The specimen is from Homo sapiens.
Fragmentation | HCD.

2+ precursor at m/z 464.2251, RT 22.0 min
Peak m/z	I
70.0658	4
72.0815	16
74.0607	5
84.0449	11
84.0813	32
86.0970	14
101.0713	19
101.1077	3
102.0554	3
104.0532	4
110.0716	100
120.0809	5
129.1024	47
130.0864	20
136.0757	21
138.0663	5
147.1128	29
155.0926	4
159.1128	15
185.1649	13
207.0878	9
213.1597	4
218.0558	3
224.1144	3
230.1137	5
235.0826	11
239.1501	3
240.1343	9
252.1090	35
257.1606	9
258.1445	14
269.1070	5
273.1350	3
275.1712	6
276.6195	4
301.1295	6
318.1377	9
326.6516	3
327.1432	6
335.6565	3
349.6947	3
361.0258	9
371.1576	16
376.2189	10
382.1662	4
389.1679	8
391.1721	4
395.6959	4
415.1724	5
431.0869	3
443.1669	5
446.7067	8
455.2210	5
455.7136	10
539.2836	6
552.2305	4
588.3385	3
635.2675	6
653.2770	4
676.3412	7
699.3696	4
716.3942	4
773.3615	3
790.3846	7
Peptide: HNHYTQK, 0.99
Modified residues: none; Chemical formula: C40H58N14O12; Monoisotopic mass: 926.4359 Da; Matched intensity: 76%; Observed mass: 926.436 Da; Order not shown by the fragments: none
Peak identities:
- imm. T, 74.0607
- imm. Q-17, 84.0449
- imm. K-17, 84.0813
- imm. Q, 101.0713
- imm. K, 101.1077
- imm. H, 110.0716
- y1-18, 129.1024
- y1-17, 130.0864
- imm. Y, 136.0757
- y1, 147.1128
- a2, 224.1144
- int(TQ), 230.1137
- b2-17, 235.0826
- b2, 252.1090
- y2-18, 257.1606
- y2-17, 258.1445
- int(HY-28), 273.1350
- y2, 275.1712
- b4^2+, 276.6195
- int(HY), 301.1295
- b5-18^2+, 318.1377
- b5^2+, 327.1432
- b3-18, 371.1576
- y3, 376.2189
- b6-18^2+, 382.1662
- b3, 389.1679
- b6^2+, 391.1721
- y6^2+, 395.6959
- int(NHY), 415.1724
- p-18^2+, 455.2210
- p-17^2+, 455.7136
- y4, 539.2836
- b4, 552.2305
- b5-18, 635.2675
- b5, 653.2770
- y5, 676.3412
- y6-17, 773.3615
- y6, 790.3846